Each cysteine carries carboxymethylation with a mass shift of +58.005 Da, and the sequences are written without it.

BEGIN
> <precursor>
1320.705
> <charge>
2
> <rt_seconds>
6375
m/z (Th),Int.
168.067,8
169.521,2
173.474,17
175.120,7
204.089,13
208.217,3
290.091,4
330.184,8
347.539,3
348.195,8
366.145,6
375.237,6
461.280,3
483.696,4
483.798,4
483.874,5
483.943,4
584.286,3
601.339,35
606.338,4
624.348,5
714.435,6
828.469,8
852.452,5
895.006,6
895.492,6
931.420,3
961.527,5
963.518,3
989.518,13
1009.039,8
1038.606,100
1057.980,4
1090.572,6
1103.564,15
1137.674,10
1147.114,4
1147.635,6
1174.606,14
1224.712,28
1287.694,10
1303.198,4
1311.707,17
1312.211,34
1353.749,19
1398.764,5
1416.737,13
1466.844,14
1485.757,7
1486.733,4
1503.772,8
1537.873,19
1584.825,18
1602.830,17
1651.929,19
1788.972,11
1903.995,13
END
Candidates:
#1 LSFLYLDHNALESVPLNLPESLR [near certain, 99%]
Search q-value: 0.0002
Protein match: Mimecan (OGN, A0A8D0X3E2)
Residues: 215-237
Organism: Sus scrofa
Stretches of unproven order: L1-F3, P15-L16, P19-E20, S21-L22
Ions assigned:
  1038.61 y9
  601.34 y5
  1312.21 parent-NH3^2+
  1224.71 y11
  1353.75 y12
  1651.93 y15
  1537.87 y14
  1584.83 b14-H2O
  1311.71 parent-H2O^2+
  1602.83 b14
  1103.56 b9
  1174.61 b10
  1466.84 y13
  989.52 b8
  1416.74 b12
  1904.00 y17
  1788.97 y16
  1137.67 y10
  1287.69 b11
  330.18 b3-H2O
  1009.04 y18^2+
  348.20 b3
  1503.77 b13
  828.47 y7
  1485.76 b13-H2O
  175.12 y1
  895.01 y16^2+
  714.44 y6
  375.24 y3
  1090.57 y19^2+
  624.35 b5
  852.45 b7
  961.53 a8
  1486.73 b13-NH3
  606.34 b5-H2O
  1147.11 y20^2+
  461.28 b4

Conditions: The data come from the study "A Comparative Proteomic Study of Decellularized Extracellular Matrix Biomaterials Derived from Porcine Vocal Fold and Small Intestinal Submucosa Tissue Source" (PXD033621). The material is from Sus scrofa. Proteins were proteolysed with trypsin. Recorded on Orbitrap Fusion.